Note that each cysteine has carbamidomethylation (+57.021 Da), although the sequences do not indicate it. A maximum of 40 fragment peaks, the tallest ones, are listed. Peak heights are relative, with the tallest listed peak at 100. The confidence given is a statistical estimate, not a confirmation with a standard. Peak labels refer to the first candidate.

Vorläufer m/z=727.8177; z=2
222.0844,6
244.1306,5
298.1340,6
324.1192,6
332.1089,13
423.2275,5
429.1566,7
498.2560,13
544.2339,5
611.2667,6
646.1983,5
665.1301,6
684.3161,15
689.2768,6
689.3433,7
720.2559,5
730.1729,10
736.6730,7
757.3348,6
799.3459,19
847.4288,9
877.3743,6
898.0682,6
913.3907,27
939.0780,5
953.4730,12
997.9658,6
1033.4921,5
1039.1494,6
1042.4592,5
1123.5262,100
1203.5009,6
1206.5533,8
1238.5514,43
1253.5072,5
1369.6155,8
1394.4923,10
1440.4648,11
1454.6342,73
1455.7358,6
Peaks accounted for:
498.2560  y3
684.3161  y5
799.3459  y6
913.3907  y7
1123.5262  y9
1238.5514  y10
332.1089  b3
429.1566  b4
611.2667  y10-NH3++
1454.6342  precursor
Ranked matches:
1. SEDPINDGEWHR - 99%
Modifications: none | Molecular formula: C61H87N19O23 | Mass error: -0.9 ppm | Explained intensity: 62% | From protein: Basement membrane-specific heparan sulfate proteoglycan core protein (Hspg2, E9PZ16) | Position in protein: 4276-4287 | Observed mass: 1453.621 Da

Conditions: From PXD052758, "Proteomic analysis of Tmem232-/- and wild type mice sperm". The sample was prepared from Mus musculus. Sample details: material: sperm from caudal epididymis; time: 8 weeks old; multiplexed genotypes: Tmem232 knockout and wild type. Proteolysis: trypsin. Mass spectrometer: timsTOF Pro. Where isotope peaks gave a fragment's charge, it was converted to its singly charged m/z.